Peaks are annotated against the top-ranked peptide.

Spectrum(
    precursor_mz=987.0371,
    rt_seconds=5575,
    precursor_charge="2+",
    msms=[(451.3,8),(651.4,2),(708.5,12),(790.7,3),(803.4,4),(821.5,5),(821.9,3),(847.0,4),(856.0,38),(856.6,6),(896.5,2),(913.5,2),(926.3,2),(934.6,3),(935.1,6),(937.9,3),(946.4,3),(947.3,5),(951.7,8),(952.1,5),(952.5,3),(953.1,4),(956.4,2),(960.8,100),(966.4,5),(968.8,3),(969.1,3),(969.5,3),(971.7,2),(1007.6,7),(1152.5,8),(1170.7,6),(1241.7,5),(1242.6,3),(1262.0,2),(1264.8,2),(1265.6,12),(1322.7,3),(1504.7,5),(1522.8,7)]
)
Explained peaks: 451.3 y1, 651.4 y3, 708.5 y4, 821.5 y5, 1007.6 y6, 1170.7 y7, 1241.7 y8, 856.0 y13 2+, 803.4 b8, 966.4 b9, 1152.5 b10, 1265.6 b11, 1322.7 b12, 1522.8 b14, 847.0 y13-H2O 2+, 1504.7 b14-H2O, 1242.6 y8 isotope
Suggested sequence: VYPGTDVAYWIGTVK(tmtpro)
Assignment confidence: 0.99
Modifications: a TMTpro tag on K15 | Error: -1.7 ppm | Bonds covered: 8 of 14 | Protein match: Uncharacterized protein (KY5_6404c, A0A291QIL1) | Position in protein: 96-110 | Organism: Streptomyces formicae | Precursor neutral mass: 1972.060 Da

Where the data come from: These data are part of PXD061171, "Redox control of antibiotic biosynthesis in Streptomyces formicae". The sample was obtained from Streptomyces formicae. The sample: material: whole-cell biomass; medium: SFM agar; time: 5 days growth. Digestion: trypsin. Instrument: Orbitrap Eclipse (fragmentation by CID). Fragments were measured at unit resolution, so match them within 0.5 m/z.